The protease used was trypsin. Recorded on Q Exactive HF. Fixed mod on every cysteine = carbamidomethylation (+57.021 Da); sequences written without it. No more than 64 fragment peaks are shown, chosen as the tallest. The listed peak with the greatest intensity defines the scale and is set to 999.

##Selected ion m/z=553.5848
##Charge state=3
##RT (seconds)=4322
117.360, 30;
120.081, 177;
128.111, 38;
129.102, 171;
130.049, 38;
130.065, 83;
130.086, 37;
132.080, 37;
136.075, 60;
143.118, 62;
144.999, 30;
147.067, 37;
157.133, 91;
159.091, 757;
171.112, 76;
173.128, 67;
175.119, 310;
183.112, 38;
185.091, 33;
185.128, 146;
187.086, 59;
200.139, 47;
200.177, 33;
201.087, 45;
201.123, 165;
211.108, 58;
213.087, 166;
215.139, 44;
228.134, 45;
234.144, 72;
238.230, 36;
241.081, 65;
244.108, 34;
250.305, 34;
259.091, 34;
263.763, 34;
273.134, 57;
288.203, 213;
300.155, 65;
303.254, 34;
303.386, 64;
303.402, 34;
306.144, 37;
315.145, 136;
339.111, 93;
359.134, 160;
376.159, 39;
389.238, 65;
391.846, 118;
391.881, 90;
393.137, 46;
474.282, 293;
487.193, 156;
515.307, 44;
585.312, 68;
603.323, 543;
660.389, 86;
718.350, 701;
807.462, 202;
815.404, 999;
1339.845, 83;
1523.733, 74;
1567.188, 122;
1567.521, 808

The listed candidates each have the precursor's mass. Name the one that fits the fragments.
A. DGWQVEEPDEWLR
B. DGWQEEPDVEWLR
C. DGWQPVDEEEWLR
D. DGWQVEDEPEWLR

A
In terms of matched b and y ions, the counts are 8 for A, 6 for B, 6 for C and 6 for D.

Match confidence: 99%
Annotation:
175.119	y1
288.203	y2
474.282	y3
603.323	y4
718.350	y5
815.404	y6
359.134	b3
487.193	b4
585.312	y4-H2O
185.091	PD-CO internal
200.139	QV-CO internal
213.087	PD internal
228.134	QV internal
241.081	EE-H2O internal
244.108	GW internal
259.091	EE internal
315.145	WQ internal
159.091	immonium W